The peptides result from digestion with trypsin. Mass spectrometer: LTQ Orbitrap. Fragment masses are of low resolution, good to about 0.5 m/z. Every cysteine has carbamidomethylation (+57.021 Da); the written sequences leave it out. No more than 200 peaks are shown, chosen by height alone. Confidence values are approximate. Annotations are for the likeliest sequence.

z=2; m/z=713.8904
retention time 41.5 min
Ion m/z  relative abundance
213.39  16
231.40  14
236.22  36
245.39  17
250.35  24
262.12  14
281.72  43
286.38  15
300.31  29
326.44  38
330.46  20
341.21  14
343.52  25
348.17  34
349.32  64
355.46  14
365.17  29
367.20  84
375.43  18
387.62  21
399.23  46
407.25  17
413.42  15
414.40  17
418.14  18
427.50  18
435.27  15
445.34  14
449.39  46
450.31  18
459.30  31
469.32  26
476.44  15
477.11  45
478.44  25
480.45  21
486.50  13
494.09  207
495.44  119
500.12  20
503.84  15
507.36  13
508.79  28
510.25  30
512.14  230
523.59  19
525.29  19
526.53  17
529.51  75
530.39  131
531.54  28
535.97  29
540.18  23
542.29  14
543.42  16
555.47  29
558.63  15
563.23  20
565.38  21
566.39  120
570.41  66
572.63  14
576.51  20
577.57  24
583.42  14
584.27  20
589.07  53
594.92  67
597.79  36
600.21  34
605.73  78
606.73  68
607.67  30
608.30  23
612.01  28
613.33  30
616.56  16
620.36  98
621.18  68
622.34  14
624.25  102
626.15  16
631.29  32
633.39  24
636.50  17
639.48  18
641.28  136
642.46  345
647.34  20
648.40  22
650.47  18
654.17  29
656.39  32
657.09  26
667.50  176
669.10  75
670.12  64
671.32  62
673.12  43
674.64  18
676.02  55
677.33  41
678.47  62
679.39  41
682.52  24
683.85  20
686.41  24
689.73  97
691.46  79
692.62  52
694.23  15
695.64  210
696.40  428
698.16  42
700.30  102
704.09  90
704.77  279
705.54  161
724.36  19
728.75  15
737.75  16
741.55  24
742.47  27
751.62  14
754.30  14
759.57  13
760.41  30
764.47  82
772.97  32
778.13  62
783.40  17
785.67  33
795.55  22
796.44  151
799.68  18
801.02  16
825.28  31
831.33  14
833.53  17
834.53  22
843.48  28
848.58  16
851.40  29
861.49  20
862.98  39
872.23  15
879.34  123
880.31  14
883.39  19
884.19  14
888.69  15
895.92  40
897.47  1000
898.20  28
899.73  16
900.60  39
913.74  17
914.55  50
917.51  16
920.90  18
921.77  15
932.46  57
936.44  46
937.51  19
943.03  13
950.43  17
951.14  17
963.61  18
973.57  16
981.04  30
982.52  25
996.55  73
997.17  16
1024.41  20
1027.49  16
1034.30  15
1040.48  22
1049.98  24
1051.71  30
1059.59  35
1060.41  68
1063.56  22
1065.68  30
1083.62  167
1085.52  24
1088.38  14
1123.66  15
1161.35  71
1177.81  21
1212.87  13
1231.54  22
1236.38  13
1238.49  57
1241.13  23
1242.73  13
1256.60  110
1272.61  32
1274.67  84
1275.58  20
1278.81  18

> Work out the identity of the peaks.
mz,ion
897.47,y8+
704.77,precursor-H2O++
512.14,b5-H2O+
667.50,y6+
1083.62,y10+
796.44,y7+
530.39,b5+
566.39,y5+
495.44,y4+
1256.60,b12-H2O+
1274.67,b12+
367.20,y3+
996.55,y9+
1060.41,b10+
349.32,y3-H2O+
932.46,b9+
914.55,b9-H2O+
631.29,b6+
760.41,b7+
613.33,b6-H2O+
1065.68,y10-H2O+
843.48,b8-H2O+
531.54,b5+ isotope
742.47,b7-H2O+
861.49,b8+
1275.58,b12+ isotope

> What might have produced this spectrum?
1) ITESVTETAQTIK(+6)	firm, 99%

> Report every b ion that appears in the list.
b5, b6, b7, b8, b9, b10 and b12.

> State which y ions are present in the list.
y3, y4, y5, y6, y7, y8, y9 and y10.